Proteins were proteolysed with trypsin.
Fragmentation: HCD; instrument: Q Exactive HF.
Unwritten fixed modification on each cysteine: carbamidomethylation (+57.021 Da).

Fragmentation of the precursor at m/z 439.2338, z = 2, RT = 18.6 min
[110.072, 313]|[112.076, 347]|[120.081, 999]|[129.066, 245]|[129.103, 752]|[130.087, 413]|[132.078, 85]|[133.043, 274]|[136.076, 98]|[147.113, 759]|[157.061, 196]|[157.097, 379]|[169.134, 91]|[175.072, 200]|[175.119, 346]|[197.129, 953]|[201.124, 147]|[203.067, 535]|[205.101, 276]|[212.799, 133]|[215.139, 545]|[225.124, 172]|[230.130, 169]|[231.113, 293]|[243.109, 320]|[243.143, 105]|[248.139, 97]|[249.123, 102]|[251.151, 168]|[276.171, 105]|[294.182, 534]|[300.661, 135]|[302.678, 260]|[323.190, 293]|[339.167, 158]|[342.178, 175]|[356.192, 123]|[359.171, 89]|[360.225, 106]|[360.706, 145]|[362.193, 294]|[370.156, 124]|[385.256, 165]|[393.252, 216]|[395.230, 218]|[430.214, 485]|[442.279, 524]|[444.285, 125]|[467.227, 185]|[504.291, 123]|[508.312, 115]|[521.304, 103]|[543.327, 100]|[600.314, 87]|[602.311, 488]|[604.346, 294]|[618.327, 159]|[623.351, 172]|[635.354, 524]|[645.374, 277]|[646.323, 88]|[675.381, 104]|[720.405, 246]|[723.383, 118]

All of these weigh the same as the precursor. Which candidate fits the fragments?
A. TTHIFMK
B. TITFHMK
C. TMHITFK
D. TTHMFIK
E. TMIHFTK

C; TMHITFK.

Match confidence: confident, 99%
Fragment annotation: 110.072 is immonium H; 120.081 is immonium F; 129.103 is y1-H2O; 130.087 is y1-NH3; 147.113 is y1; 205.101 is a2; 276.171 is y2-H2O; 294.182 is y2; 323.190 is y5 2+; 370.156 is b3; 395.230 is y3; 508.312 is y4; 645.374 is y5